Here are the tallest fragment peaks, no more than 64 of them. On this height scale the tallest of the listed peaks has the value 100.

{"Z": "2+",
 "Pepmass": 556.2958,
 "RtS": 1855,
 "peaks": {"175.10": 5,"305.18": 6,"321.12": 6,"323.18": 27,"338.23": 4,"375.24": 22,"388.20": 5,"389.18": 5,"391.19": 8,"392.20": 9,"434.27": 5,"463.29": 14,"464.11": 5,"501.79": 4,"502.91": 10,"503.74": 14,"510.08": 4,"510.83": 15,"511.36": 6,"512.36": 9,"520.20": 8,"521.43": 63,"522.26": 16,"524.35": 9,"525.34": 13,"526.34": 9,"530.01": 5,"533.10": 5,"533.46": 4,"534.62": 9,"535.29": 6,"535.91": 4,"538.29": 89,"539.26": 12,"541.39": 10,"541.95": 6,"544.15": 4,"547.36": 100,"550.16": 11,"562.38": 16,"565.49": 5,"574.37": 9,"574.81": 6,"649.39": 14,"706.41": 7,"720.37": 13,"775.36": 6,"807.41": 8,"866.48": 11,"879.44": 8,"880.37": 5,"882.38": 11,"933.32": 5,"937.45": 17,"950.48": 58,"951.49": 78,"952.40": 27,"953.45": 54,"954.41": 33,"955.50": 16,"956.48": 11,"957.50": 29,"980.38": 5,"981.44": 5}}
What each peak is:
* 175.10 = y1
* 388.20 = y3-H2O
* 392.20 = b1
* 463.29 = b2 or y4
* 547.36 = prec-H2O²⁺
* 550.16 = y5
* 562.38 = b3
* 649.39 = b4 or y6
* 706.41 = b5
* 720.37 = y7
* 866.48 = b6
* 937.45 = b7
Candidate: [+304.2071]-SAVSGC[+57.0215]AR (confident)
Modified residues: a TMTpro tag on the N-terminus and carbamidomethylation on C6; Theoretical neutral mass: 1110.5776 Da; Intensity explained: 22%; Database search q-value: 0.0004; Precursor neutral mass: 1110.577 Da

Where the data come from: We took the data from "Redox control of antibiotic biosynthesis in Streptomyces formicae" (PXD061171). The specimen is from Streptomyces formicae. Conditions of this sample: material: whole-cell biomass; medium: SFM agar; time: 5 days growth. enzyme=trypsin. Note that the data were acquired on Orbitrap Eclipse with CID fragmentation. The fragment scans are low resolution (about ±0.5 m/z).